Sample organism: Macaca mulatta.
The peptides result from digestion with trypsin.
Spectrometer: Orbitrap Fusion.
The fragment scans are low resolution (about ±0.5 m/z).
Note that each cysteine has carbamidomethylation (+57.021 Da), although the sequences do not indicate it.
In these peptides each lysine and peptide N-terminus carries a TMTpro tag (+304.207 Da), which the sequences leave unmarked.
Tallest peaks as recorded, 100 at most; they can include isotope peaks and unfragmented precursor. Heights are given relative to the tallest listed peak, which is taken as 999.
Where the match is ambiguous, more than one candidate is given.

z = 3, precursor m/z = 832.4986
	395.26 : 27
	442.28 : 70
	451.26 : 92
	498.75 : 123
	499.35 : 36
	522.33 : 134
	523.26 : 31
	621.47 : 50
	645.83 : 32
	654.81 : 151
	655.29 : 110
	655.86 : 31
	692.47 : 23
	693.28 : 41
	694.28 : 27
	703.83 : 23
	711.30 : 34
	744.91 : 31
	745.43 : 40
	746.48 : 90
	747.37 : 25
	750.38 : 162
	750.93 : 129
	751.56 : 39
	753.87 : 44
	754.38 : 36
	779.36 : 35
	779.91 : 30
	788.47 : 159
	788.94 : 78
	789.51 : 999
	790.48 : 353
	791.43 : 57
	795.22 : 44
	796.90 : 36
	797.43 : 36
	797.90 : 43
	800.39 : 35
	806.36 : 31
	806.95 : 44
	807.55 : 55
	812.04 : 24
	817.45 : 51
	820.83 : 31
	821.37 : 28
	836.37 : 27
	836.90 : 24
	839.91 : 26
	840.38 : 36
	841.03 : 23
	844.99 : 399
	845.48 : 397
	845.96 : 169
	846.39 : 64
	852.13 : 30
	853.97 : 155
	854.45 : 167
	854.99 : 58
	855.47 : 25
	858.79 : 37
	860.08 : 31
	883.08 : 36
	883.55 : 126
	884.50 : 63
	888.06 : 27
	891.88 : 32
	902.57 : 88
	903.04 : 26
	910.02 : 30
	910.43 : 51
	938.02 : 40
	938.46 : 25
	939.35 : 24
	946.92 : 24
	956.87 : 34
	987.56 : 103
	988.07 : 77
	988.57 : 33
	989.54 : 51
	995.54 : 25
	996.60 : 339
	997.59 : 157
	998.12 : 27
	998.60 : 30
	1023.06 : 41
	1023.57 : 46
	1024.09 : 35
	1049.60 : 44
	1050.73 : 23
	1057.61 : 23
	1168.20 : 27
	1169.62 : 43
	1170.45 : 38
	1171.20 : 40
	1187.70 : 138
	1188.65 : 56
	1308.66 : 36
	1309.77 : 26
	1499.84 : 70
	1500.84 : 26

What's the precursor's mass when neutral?
The expression (m/z − 1.00728) × 3 evaluates to 2494.474 Da.

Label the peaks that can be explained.
451.26: y1 +K
522.33: y2 +A
621.47: y3 +V
692.47: y4 +A
789.51: y5 +P
902.57: y6 +L
989.54: y7 +S
1187.70: y9 +PT
1499.84: y12 +PTN
750.38: y12++
806.95: y13++ +L
746.48: b5
883.55: b6 +H
996.60: b7 +L
498.75: b7++
1308.66: b10 +PTN
654.81: b10++
753.87: b12++ +PT
797.43: b13++ +S
854.45: b14++ +L
938.02: b16++ +PA
987.56: b17++ +V
1023.06: b18++ +A
788.47: b13-H2O++
844.99: b14-H2O++
523.26: y2 iso1
747.37: b5 iso1
790.48: y5 iso1
884.50: b6 iso1
997.59: b7 iso1
1188.65: y9 iso1
1309.77: b10 iso1
1500.84: y12 iso1

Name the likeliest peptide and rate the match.
ALGSLHLPTNPTSLPAVAK
Match confidence: 99%

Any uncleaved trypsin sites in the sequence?
No.